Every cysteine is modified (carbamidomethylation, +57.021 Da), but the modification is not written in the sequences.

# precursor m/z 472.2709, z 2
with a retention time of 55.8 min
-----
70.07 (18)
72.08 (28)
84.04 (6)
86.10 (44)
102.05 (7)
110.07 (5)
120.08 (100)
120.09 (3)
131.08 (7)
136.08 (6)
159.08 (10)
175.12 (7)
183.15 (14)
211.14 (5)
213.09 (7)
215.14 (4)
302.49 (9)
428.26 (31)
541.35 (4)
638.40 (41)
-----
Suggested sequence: SAFPLPVGR
ID confidence: almost certain, 99%
Mods: none | Elemental formula: C44H70N12O11 | Precursor error: -1.5 ppm | Matched intensity: 87% | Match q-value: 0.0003
Fragment annotation:
175.12: y1
428.26: y4
541.35: y5
638.40: y6
159.08: b2
131.08: a2
183.15: internal PL-CO
211.14: internal PL
70.07: P immonium
72.08: V immonium
86.10: L/I immonium
120.08: F immonium

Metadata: Sample species: Microbacterium sp. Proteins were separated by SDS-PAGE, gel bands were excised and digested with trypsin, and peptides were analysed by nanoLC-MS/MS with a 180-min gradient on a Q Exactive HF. The protease here was trypsin. Measurements were performed with Q Exactive HF as the instrument.